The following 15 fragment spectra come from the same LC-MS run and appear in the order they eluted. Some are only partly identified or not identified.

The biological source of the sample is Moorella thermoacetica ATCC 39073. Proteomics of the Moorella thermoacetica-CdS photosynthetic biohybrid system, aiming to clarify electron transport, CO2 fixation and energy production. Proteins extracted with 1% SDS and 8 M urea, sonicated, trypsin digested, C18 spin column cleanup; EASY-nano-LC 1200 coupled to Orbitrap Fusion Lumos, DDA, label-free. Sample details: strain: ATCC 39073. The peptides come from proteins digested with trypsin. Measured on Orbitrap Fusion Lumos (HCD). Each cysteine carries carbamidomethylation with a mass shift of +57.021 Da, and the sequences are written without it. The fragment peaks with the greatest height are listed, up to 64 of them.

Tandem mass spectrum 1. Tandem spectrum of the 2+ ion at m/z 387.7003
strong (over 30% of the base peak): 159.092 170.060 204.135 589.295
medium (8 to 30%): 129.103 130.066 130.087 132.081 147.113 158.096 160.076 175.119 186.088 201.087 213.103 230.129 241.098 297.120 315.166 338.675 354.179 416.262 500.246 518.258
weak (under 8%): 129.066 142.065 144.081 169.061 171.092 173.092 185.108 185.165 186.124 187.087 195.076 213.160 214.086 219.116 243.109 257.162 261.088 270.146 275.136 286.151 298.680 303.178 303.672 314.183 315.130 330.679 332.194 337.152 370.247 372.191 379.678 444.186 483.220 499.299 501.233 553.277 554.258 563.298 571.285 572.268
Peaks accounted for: none
Likeliest peptide: unassigned

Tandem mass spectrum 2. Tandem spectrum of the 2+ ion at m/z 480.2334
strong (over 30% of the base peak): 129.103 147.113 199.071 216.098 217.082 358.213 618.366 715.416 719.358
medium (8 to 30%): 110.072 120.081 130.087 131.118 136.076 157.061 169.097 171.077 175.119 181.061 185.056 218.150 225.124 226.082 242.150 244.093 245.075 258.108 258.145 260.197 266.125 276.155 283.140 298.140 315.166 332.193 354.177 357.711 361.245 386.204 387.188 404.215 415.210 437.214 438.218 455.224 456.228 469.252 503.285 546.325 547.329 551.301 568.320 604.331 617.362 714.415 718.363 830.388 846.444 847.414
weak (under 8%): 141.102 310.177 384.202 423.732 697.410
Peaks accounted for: 147.113 (y(1)), 332.193 (y(3)), 469.252 (y(4)), 568.320 (y(5)), 245.075 (b(2)), 129.103 (y(1)-H2O), 130.087 (y(1)-NH3), 315.166 (y(3)-NH3), 217.082 (a(2)), 110.072 (immonium H), 120.081 (immonium F)
Likeliest peptide: DEFVHQGK (85%); or anything else (15%)
Calculated mass: 958.4508 Da | Bond coverage: 5 of 7 | Residues whose order the peaks leave open: D1-E2, Q6-G7

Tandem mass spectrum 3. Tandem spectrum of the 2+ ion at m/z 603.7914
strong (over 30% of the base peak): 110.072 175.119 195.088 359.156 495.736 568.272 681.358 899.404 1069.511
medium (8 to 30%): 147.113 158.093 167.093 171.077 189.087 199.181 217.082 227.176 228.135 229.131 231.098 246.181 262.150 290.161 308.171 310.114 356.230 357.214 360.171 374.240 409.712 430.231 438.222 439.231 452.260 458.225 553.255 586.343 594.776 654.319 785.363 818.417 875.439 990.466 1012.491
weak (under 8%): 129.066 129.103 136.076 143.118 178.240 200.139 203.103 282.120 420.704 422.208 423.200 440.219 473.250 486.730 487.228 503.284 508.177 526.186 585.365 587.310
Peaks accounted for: 175.119 (y(1)), 654.319 (y(5)), 785.363 (y(6)), 899.404 (y(7)), 1012.491 (y(8)), 1069.511 (y(9)), 195.088 (b(2)), 308.171 (b(3)), 553.255 (b(5)), 158.093 (y(1)-NH3), 290.161 (b(3)-H2O), 167.093 (a(2)), 110.072 (immonium H), 136.076 (immonium Y)
Likeliest peptide: HGINMTYSQR (99%)
Calculated mass: 1205.5611 Da | Bond coverage: 6 of 9 | Protein match: Pyruvate:ferredoxin oxidoreductase (Moth_0064, Q2RMD6) | Specificity: one end was not made by the enzyme | Residues whose order the peaks leave open: T6-Q9

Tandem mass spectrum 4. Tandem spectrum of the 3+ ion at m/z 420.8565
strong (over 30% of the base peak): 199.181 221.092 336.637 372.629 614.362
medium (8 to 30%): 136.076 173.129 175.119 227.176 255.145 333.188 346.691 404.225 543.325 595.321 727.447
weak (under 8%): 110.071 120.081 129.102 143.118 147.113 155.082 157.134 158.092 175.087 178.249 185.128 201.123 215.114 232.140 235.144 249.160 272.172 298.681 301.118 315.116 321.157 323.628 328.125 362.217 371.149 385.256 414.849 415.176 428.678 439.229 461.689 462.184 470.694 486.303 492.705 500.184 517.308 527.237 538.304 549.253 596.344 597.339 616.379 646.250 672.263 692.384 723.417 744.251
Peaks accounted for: 175.119 (y(1)), 232.140 (y(2)), 333.188 (y(3)), 404.225 (y(4)), 517.308 (y(5)), 428.678 (y(8)(2+)), 492.705 (y(9)(2+)), 549.253 (y(10)(2+)), 744.251 (b(6)), 158.092 (y(1)-NH3), 215.114 (y(2)-NH3), 249.160 (a(2)), 414.849 (precursor-H2O(3+)), 415.176 (precursor-NH3(3+)), 136.076 (immonium Y)
Likeliest peptide: YLQGEDLATGR with a calcium ion in place of two protons (+37.947 Da); the site is not settled (90%)
Protein match: 4Fe-4S ferredoxin, iron-sulfur binding protein (Moth_1194, Q2RJ81)

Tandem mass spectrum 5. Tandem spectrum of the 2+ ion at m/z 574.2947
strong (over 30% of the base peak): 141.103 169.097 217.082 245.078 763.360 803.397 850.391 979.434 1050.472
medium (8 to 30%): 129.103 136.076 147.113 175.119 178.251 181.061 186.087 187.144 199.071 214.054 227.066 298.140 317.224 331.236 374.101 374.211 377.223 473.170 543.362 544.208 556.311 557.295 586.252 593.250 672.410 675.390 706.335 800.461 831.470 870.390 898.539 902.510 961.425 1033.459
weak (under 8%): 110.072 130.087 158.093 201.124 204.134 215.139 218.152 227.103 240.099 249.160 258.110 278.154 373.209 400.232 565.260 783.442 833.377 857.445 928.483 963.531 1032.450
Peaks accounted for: 147.113 (y(1)), 278.154 (y(2)), 377.223 (y(3)), 675.390 (y(6)), 831.470 (y(8)), 902.510 (y(9)), 245.078 (b(2)), 586.252 (b(6)), 129.103 (y(1)-H2O), 130.087 (y(1)-NH3), 227.066 (b(2)-H2O), 217.082 (a(2))
Likeliest peptide: DEAGVNALVMK with an M+1 precursor (99%)
Calculated mass: 1145.5751 Da | Bond coverage: 7 of 10 | Residues whose order the peaks leave open: D1-E2, G4-V5, A7-L8

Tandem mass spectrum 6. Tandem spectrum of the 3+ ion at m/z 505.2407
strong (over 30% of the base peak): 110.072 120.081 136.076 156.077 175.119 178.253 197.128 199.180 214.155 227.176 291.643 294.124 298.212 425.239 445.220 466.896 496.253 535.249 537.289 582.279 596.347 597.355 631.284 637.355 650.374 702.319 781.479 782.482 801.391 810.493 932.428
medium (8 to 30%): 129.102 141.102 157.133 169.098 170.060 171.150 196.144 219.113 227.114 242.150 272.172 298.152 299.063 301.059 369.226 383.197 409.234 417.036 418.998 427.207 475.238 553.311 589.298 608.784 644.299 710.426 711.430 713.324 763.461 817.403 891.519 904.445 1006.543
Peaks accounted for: 156.077 (y(1)), 227.114 (y(2)), 298.152 (y(3)), 445.220 (y(4)), 582.279 (y(5)), 291.643 (y(5)(2+)), 713.324 (y(6)), 466.896 (y(12)(3+)), 631.284 (b(5)), 702.319 (b(6)), 801.391 (b(7)), 932.428 (b(8)), 535.249 (b(9)(2+)), 608.784 (b(10)(2+)), 644.299 (b(11)(2+)), 427.207 (y(4)-H2O), 110.072 (immonium H), 120.081 (immonium F)
Likeliest peptide: DFRPDAVMHFAAH (99%)
Calculated mass: 1512.6932 Da | Bond coverage: 9 of 12 | Specificity: one end was not made by the enzyme | Residues whose order the peaks leave open: F2-D5

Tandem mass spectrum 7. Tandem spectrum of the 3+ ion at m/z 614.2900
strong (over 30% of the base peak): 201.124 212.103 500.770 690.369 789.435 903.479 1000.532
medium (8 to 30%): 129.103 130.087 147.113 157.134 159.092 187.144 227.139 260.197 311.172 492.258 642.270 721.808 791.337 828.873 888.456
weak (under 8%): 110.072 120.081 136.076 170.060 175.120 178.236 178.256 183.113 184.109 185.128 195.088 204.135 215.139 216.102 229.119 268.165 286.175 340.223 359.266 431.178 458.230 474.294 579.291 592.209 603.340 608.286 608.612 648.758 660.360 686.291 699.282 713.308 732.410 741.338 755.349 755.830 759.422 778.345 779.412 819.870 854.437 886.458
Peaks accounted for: 147.113 (y(1)), 260.197 (y(2)), 686.291 (y(15)(2+)), 721.808 (y(16)(2+)), 778.345 (y(17)(2+)), 828.873 (y(18)(2+)), 185.128 (b(2)), 286.175 (b(3)), 129.103 (y(1)-H2O), 130.087 (y(1)-NH3), 819.870 (y(18)-H2O(2+)), 268.165 (b(3)-H2O), 157.134 (a(2)), 608.286 (precursor-H2O(3+)), 608.612 (precursor-NH3(3+))
Likeliest peptide: ALTIAGSDSGGGAGIEADLK with a calcium ion in place of two protons (+37.947 Da); the site is not settled (40%); or anything else (60%)

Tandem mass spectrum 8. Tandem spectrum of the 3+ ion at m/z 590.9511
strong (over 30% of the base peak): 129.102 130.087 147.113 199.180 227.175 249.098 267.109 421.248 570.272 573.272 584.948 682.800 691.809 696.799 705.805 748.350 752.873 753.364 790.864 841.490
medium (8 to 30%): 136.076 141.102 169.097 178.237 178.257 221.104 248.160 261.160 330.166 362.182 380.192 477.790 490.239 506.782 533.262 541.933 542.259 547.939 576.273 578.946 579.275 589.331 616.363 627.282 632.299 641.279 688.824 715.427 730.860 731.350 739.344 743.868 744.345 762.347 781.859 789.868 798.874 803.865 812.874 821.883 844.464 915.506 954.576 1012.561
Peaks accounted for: 147.113 (y(1)), 248.160 (y(2)), 632.299 (y(11)(2+)), 752.873 (y(13)(2+)), 547.939 (y(14)(3+)), 267.109 (b(2)), 380.192 (b(3)), 705.805 (b(12)(2+)), 762.347 (b(13)(2+)), 812.874 (b(14)(2+)), 129.102 (y(1)-H2O), 130.087 (y(1)-NH3), 573.272 (y(10)-NH3(2+)), 743.868 (y(13)-H2O(2+)), 249.098 (b(2)-H2O), 362.182 (b(3)-H2O), 490.239 (b(4)-H2O), 696.799 (b(12)-H2O(2+)), 803.865 (b(14)-H2O(2+)), 584.948 (precursor-H2O(3+)), 136.076 (immonium Y)
Likeliest peptide: EHLQTLFGPGYELTK plus a calcium ion in place of two protons (+37.947 Da), site not determined (40%); or anything else (60%)

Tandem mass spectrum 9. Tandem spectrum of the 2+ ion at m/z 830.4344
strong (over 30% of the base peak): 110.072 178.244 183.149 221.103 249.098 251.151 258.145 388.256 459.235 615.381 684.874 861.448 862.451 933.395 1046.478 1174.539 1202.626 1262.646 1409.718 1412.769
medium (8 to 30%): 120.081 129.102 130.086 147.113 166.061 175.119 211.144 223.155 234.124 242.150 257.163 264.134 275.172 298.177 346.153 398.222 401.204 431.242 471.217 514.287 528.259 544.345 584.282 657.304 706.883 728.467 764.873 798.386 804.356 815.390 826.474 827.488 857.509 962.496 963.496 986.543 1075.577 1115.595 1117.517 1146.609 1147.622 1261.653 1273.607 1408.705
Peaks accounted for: 175.119 (y(1)), 861.448 (y(7)), 962.496 (y(8)), 1075.577 (y(9)), 1146.609 (y(10)), 1261.653 (y(11)), 1408.705 (y(12)), 251.151 (b(2)), 398.222 (b(3)), 584.282 (b(5)), 471.217 (y(4)-NH3), 764.873 (y(13)-NH3(2+)), 223.155 (a(2)), 110.072 (immonium H), 120.081 (immonium F), 862.451 (y(7) iso1), 963.496 (y(8) iso1), 1262.646 (y(11) iso1), 1409.718 (y(12) iso1)
Likeliest peptide: LHFDALTPIYPSER with an M+1 precursor (99%)
Calculated mass: 1657.8464 Da | Bond coverage: 7 of 13 | Residues whose order the peaks leave open: L1-H2, P8-E13

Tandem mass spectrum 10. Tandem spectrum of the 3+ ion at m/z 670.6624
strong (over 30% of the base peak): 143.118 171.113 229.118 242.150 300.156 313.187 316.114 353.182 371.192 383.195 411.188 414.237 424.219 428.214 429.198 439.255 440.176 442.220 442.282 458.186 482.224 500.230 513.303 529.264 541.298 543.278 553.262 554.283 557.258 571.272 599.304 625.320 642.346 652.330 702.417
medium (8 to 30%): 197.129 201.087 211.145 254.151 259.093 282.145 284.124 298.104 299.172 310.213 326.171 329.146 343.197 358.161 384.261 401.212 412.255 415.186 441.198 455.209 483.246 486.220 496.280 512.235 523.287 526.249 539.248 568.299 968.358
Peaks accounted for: 702.417 (y(6)), 968.358 (b(9)), 343.197 (y(6)-NH3(2+)), 513.303 (y(9)-NH3(2+))
Likeliest peptide: HEN(+0.98)DTGSPEVQIAILTER (35%); or anything else (65%)

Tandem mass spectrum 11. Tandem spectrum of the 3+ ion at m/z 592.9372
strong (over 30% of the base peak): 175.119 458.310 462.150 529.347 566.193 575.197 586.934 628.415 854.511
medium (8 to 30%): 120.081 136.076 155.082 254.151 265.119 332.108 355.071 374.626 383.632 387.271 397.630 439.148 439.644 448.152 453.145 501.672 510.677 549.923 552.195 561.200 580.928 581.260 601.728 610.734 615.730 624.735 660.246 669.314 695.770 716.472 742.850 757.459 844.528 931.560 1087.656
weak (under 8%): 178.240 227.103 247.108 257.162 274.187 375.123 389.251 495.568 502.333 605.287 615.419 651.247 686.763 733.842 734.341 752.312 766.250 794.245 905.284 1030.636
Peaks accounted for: 175.119 (y(1)), 274.187 (y(2)), 387.271 (y(3)), 458.310 (y(4)), 529.347 (y(5)), 628.415 (y(6)), 757.459 (y(7)), 854.511 (y(8)), 605.287 (y(11)(2+)), 669.314 (y(13)(2+)), 742.850 (y(14)(2+)), 495.568 (y(14)(3+)), 549.923 (y(15)(3+)), 257.162 (y(2)-NH3), 733.842 (y(14)-H2O(2+)), 734.341 (y(14)-NH3(2+)), 905.284 (b(8)-H2O), 265.119 (a(2)), 586.934 (precursor-H2O(3+)), 227.103 (PE internal), 120.081 (immonium F), 136.076 (immonium Y)
Likeliest peptide: EYFGAGMEPEVAAIVR + a calcium ion in place of two protons (+37.947 Da) (site open) (90%)

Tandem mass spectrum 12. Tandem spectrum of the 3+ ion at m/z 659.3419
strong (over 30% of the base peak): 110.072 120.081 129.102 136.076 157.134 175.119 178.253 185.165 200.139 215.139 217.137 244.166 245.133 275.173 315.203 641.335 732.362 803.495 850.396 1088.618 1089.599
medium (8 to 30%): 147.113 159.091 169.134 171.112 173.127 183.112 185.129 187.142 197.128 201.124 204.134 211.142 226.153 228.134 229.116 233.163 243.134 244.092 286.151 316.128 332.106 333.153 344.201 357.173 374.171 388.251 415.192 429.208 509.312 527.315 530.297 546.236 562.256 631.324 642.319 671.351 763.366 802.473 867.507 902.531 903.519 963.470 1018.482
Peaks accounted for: 147.113 (y(1)), 204.134 (y(2)), 275.173 (y(3)), 388.251 (y(4)), 763.366 (y(7)), 850.396 (y(8)), 963.470 (y(9)), 185.129 (b(2)), 527.315 (b(5)), 129.102 (y(1)-H2O), 631.324 (y(6)-NH3), 509.312 (b(5)-H2O), 157.134 (a(2))
Likeliest peptide: AIQTLIEDQLSDEMLAGK with an M+1 precursor (99%)
Calculated mass: 1973.9980 Da | Bond coverage: 9 of 17 | Residues whose order the peaks leave open: A1-I2, Q3-L5, I6-Q9, D12-M14

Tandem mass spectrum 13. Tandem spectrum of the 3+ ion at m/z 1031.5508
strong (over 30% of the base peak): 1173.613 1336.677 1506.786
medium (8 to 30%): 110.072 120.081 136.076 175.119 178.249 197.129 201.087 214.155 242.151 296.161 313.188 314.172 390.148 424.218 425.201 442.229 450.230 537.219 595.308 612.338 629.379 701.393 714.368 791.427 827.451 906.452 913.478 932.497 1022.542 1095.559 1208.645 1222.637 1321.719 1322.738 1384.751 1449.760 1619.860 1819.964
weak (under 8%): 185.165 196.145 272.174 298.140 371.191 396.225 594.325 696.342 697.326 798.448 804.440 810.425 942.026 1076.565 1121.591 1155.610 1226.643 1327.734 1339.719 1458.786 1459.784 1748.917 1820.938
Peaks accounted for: 175.119 (y(1)), 804.440 (y(7)), 932.497 (y(8)), 1095.559 (y(9)), 1208.645 (y(10)), 1321.719 (y(11)), 1458.786 (y(12)), 185.165 (a(2)), 110.072 (immonium H), 136.076 (immonium Y), 1459.784 (y(12) iso1)
Likeliest peptide: VLPAEHTTPESLDLQHLLYQMVSLQAR with an M+3 precursor (70%); or VLPAEHTTPESLDLQ(+0.98)HLLYQMVSLQAR with an M+2 precursor (20%)
Deamidation and a 13C precursor both add about 1 Da.

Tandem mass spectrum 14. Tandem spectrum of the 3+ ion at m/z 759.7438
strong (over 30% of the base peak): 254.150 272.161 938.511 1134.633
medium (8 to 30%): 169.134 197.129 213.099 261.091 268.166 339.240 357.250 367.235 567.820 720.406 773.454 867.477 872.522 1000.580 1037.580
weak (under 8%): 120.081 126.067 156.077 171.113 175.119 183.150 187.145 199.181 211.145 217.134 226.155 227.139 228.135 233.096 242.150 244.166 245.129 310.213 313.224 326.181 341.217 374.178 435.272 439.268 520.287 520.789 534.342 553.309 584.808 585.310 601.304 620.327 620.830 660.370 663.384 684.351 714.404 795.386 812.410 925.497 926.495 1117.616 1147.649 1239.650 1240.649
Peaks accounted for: 156.077 (y(1)), 213.099 (y(2)), 326.181 (y(3)), 439.268 (y(4)), 553.309 (y(5)), 684.351 (y(6)), 812.410 (y(7)), 925.497 (y(8)), 245.129 (b(2)), 714.404 (b(6)), 520.287 (b(9)(2+)), 584.808 (b(10)(2+)), 1239.650 (b(11)), 620.327 (b(11)(2+)), 795.386 (y(7)-NH3), 217.134 (a(2)), 120.081 (immonium F), 520.789 (b(9)(2+) iso1), 585.310 (b(10)(2+) iso1), 620.830 (b(11)(2+) iso1), 926.495 (y(8) iso1), 1240.649 (b(11) iso1)
Likeliest peptide: FPIKPMPVEEAILQMNLLGH (90%)
Calculated mass: 2276.2061 Da | Bond coverage: 13 of 19 | Specificity: one end was not made by the enzyme | Residues whose order the peaks leave open: F1-P2, I3-M6, P7-E9

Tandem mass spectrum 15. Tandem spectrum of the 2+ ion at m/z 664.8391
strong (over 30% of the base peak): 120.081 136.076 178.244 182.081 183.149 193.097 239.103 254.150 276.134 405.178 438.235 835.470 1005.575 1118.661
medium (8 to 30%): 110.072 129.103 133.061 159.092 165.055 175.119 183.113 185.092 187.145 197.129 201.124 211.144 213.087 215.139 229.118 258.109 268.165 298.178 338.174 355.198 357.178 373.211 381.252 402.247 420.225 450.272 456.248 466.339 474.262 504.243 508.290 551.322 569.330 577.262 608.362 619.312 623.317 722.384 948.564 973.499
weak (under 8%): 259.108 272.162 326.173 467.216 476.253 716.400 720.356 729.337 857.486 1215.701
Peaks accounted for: 182.081 (y(1)), 239.103 (y(2)), 338.174 (y(3)), 467.216 (y(4)), 272.162 (b(3)), 373.211 (b(4)), 474.262 (b(5)), 577.262 (y(5)-H2O), 254.150 (b(3)-H2O), 355.198 (b(4)-H2O), 456.248 (b(5)-H2O), 569.330 (b(6)-H2O), 716.400 (b(7)-H2O), 973.499 (b(9)-H2O), 357.178 (QEV internal), 405.178 (FQE internal), 120.081 (immonium F), 136.076 (immonium Y)
Likeliest peptide: GTITTIFQEVGY (99%)
Calculated mass: 1327.6660 Da | Bond coverage: 7 of 11 | Specificity: one end was not made by the enzyme | Residues whose order the peaks leave open: G1-I3, I6-Q8